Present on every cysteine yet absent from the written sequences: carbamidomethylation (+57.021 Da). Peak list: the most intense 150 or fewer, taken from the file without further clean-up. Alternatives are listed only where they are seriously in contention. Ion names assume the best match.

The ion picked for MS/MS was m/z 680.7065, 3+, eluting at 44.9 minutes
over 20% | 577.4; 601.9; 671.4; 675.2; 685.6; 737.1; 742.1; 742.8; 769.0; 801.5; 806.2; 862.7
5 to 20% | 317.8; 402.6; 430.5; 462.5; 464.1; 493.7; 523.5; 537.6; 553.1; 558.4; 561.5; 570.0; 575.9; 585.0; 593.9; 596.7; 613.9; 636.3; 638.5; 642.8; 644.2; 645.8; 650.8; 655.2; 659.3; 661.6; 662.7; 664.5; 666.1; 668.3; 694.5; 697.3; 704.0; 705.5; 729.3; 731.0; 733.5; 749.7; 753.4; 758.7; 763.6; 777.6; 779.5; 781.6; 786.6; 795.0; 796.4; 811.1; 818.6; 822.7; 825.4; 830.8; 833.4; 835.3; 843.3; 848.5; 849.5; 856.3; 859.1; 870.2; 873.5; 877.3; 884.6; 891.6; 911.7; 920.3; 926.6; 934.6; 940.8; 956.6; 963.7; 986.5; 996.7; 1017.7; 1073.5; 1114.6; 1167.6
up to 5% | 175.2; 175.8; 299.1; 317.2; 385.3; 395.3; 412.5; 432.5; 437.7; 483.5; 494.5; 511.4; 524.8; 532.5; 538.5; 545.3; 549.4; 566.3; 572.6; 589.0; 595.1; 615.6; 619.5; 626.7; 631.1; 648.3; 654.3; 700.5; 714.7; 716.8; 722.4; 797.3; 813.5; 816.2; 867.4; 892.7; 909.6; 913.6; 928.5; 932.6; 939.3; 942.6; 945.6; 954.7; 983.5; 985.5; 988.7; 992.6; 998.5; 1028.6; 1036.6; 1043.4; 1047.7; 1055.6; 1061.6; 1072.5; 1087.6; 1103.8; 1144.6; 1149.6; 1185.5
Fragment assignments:
y1 +R	175.2
y5	648.3
y6 +G	705.5
y8 +PA	873.5
y11 +PGS	1114.6
y12++ +R	636.3
y13++ +V	685.6
y14++ +I	742.1
y15++ +K	806.2
y16++ +L	862.7
y17++ +D	920.3
y17+++	613.9
y18++ +S	963.7
b4	317.2
b7 +LKI	671.4
b9 +VR	926.6
b12 +PGS	1167.6
b15++ +PAG	697.3
precursor-H2O+++	675.2
Suggested sequence: GGSDLKIVRPGSPAGVTCIR
Conf.: firm, 99%
Modifications: only the fixed ones
Calculated monoisotopic mass: 2039.0946 Da
Cleavages seen: 12 of 19
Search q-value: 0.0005
Protein's organism: Pogona vitticeps
Measured neutral mass: 2039.098 Da
Residues whose order the peaks leave open: P10-S12, P13-A14, V16-I19

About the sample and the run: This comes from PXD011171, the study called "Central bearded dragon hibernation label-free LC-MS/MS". organism=Pogona vitticeps. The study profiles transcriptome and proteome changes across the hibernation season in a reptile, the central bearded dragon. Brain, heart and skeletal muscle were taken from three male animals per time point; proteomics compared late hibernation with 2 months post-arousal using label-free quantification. Enzyme: trypsin. Acquired on Orbitrap Fusion Lumos. Fragment masses are of low resolution, good to about 0.5 m/z.